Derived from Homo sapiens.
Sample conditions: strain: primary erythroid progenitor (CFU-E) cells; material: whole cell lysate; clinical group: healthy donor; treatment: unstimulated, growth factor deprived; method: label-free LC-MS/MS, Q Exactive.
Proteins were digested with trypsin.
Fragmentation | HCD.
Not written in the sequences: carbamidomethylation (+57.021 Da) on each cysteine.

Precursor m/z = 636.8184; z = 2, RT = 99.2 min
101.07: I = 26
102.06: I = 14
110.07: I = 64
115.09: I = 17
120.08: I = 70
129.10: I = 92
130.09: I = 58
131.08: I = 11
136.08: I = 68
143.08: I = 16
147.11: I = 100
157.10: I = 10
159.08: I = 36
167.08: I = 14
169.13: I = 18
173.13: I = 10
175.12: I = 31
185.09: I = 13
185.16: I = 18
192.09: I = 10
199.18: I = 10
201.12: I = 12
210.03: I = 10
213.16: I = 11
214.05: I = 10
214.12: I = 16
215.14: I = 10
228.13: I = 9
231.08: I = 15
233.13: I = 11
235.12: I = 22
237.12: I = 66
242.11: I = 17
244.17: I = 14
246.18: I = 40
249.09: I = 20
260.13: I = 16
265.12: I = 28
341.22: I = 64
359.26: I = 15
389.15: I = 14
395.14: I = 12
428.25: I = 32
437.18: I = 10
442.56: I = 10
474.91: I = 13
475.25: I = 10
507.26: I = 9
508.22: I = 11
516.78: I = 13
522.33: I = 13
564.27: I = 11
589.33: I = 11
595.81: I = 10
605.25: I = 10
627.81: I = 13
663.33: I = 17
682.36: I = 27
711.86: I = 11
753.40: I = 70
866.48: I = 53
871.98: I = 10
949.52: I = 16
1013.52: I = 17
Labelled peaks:
147.11 → y1+ +K
246.18 → y2+ +V
359.26 → y3+ +L
522.33 → y4+ +Y
682.36 → y5+ +C
753.40 → y6+ +A
866.48 → y7+ +L
1013.52 → y8+ +M(+15.99)
507.26 → y8++
159.08 → b2+ +TG
260.13 → b3+ +T
129.10 → y1-H2O+
130.09 → y1-NH3+
949.52 → y8-CH4SO+
242.11 → b3-H2O+
389.15 → b4-H2O+
131.08 → a2+
627.81 → precursor-H2O++
395.14 → int(ACY)
437.18 → int(CYL)
508.22 → int(LACY)
136.08 → immonium Y
First choice: TGTM(+15.99)LACYLVK, probability 99%
Chemical formula: C55H93N13O17S2
Theoretical neutral mass: 1271.6254 Da
Precursor mass error: -2.5 ppm
Matched intensity: 47%
Protein: Dual specificity protein phosphatase 23 (DUSP23, Q9BVJ7)
Protein positions: 102-112
Species: Homo sapiens
Residues whose order the peaks leave open: T1-G2